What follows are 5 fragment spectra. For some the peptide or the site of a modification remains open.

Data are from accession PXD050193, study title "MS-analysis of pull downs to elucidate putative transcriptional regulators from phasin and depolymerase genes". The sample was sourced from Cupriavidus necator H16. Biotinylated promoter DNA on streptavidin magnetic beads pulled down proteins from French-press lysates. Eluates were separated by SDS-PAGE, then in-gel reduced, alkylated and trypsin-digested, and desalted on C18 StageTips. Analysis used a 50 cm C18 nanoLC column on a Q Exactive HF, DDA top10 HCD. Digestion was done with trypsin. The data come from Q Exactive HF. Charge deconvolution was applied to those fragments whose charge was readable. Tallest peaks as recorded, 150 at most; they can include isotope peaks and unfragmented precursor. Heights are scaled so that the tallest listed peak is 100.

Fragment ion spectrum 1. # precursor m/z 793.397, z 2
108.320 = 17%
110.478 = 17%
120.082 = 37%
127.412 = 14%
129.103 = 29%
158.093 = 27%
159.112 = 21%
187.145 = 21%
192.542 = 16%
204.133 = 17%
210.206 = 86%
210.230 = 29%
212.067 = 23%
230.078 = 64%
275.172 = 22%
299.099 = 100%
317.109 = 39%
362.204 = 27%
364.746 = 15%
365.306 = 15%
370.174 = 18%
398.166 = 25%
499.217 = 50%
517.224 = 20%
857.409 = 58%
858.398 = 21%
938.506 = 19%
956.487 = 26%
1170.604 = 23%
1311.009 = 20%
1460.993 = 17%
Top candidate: (cam)-GDSVTLVGFGSFSAGK - 0.70
Marked peaks: 120.08 = immonium F | 129.10 = y1-H2O | 204.13 = y2 | 212.07 = b2-H2O | 230.08 = b2 | 275.17 = y3 | 299.10 = b3-H2O | 317.11 = b3 | 362.20 = y4 | 398.17 = b4-H2O | 499.22 = b5-H2O | 517.22 = b5 | 857.41 = y9 | 956.49 = y10 | 1170.60 = y12

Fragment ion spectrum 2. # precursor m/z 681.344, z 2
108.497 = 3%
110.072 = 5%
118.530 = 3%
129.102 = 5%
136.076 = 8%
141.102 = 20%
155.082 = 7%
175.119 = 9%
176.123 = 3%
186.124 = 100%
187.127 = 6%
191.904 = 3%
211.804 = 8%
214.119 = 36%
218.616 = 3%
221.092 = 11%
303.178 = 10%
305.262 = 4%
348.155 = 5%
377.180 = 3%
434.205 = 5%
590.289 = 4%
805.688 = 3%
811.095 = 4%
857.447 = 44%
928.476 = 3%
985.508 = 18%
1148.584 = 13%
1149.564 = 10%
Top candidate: (cam)-GVYGAPGISAEQR - 0.70
Marked peaks: 136.08 = immonium Y | 155.08 = int(PG) | 175.12 = y1 | 176.12 = y1 M+1 | 186.12 = a2 | 187.13 = a2 M+1 | 214.12 = b2 | 221.09 = int(YG) | 303.18 = y2 | 377.18 = b3 | 434.21 = b4 | 590.29 = y5 | 857.45 = y8 | 928.48 = y9 | 985.51 = y10

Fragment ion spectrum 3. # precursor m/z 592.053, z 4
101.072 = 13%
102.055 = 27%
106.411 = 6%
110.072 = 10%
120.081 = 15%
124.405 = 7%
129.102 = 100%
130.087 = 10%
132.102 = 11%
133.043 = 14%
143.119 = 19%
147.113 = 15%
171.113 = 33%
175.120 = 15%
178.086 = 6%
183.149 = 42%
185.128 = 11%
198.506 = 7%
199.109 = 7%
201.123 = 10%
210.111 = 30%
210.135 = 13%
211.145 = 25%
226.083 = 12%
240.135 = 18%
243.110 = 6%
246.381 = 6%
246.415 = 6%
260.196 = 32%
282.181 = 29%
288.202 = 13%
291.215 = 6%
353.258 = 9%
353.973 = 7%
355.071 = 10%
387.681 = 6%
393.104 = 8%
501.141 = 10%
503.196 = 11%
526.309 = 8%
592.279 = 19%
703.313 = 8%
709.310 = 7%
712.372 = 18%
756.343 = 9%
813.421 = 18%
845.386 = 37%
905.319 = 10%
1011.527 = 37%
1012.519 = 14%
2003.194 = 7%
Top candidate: (+26)-SHDHLSAAPLAVEPTTGETHLR - 0.35
Marked peaks: 102.06 = immonium E | 110.07 = immonium H | 175.12 = y1 | 240.14 = int(AAP) | 282.18 = int(APL) | 288.20 = y2 | 387.68 = b7^2+ | 503.20 = b4 | 526.31 = y4 | 703.31 = b6 | 712.37 = y6 | 756.34 = b7-H2O | 813.42 = y7 | 845.39 = b8 | 1011.53 = y9

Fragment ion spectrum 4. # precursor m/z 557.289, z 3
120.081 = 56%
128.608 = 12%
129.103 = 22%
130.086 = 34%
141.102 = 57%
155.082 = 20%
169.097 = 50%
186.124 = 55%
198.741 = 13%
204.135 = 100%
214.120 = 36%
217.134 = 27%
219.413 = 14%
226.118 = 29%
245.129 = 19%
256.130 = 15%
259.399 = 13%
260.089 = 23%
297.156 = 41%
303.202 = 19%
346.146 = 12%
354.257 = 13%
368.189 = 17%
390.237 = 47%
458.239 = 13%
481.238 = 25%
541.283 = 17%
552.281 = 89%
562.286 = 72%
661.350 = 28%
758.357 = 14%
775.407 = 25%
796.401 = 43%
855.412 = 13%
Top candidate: unassigned

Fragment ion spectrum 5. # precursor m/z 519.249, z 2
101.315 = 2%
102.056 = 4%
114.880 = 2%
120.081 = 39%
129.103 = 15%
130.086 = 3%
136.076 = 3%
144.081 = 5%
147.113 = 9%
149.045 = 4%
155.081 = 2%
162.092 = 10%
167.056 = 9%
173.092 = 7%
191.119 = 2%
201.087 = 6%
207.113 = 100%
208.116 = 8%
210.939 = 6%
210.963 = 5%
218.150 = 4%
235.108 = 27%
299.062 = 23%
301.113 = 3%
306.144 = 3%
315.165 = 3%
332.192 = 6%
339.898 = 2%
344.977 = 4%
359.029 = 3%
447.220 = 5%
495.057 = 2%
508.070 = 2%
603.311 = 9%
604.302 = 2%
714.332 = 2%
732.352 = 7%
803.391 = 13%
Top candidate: SFAEGVDNAK - 0.99
Marked peaks: 102.06 = immonium E | 120.08 = immonium F | 129.10 = y1-H2O | 130.09 = y1-NH3 | 147.11 = y1 | 173.09 = int(AE-CO) | 201.09 = int(AE) | 207.11 = a2 | 208.12 = a2 M+1 | 218.15 = y2 | 235.11 = b2 | 301.11 = int(DNA) | 306.14 = b3 | 315.17 = y3-NH3 | 332.19 = y3 | 447.22 = y4 | 603.31 = y6 | 732.35 = y7 | 803.39 = y8